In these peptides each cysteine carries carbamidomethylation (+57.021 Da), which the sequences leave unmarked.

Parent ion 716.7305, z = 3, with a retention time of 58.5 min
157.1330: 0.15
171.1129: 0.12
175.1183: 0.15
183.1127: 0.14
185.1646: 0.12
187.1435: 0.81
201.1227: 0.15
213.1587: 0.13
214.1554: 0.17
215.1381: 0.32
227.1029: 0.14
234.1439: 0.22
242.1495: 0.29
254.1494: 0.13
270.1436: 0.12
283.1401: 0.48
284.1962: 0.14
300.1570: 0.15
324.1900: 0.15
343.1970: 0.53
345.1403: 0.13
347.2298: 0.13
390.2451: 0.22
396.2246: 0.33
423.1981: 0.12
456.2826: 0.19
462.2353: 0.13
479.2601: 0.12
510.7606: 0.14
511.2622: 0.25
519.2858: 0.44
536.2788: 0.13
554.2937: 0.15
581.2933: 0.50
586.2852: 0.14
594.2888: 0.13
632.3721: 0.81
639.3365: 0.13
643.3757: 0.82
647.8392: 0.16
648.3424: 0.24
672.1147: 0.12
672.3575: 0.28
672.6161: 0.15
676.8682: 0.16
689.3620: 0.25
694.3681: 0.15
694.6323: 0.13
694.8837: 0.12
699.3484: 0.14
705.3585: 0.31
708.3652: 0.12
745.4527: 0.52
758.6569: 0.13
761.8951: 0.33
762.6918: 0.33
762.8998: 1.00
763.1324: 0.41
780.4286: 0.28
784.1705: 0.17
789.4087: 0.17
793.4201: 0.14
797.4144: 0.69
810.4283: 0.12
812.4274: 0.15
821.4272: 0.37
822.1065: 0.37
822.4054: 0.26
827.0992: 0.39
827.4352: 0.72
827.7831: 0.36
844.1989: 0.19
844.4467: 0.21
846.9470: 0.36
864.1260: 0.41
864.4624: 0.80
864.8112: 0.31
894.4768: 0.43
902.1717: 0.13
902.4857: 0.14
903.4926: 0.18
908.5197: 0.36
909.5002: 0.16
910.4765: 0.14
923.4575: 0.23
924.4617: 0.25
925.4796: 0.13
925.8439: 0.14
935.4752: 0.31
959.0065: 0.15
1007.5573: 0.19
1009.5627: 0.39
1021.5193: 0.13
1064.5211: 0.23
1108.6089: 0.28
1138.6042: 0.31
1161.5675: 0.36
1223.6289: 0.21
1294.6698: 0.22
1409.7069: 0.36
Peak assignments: 234.1439 y(2) +SK | 347.2298 y(3) +L | 643.3757 y(6) +PAQ | 780.4286 y(7) +H | 894.4768 y(8) +N | 1007.5573 y(9) +I | 1108.6089 y(10) +T | 1223.6289 y(11) +D | 1294.6698 y(12) +A | 647.8392 y(12)++ | 1409.7069 y(13) +D | 705.3585 y(13)++ | 761.8951 y(14)++ +L | 797.4144 y(15)++ +A | 846.9470 y(16)++ +V | 903.4926 y(17)++ +L | 215.1381 b(2) +TL | 343.1970 b(3) +Q | 456.2826 b(4) +L | 959.0065 y(18)-NH3++ | 793.4201 b(15)-NH3++ | 187.1435 a(2) | 284.1962 LVA internal | 300.1570 ALD internal | 648.3424 y(12)++ 13C
Matches:
  TLQLVALDADTINHPAQLSK (99%)
Modified residues: none; Formula: C94H158N26O31; Precursor error: +5.1 ppm; Intensity explained: 29%; Cleavages seen: 15 of 19; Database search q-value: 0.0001; Protein: Voltage-dependent L-type calcium channel subunit beta-1 (Cacnb1, Q8R3Z5); Taxon: Mus musculus; Measured neutral mass: 2147.170 Da; Order taken from the database: T1-L2, P15-Q17, S19-K20

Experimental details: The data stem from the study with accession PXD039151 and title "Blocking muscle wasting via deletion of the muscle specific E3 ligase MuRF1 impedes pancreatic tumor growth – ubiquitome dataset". In terms of species, the sample is from Mus musculus. Proteins were cut into peptides with trypsin. Mass spectrometer: Orbitrap Fusion Lumos. Fragmentation method: HCD.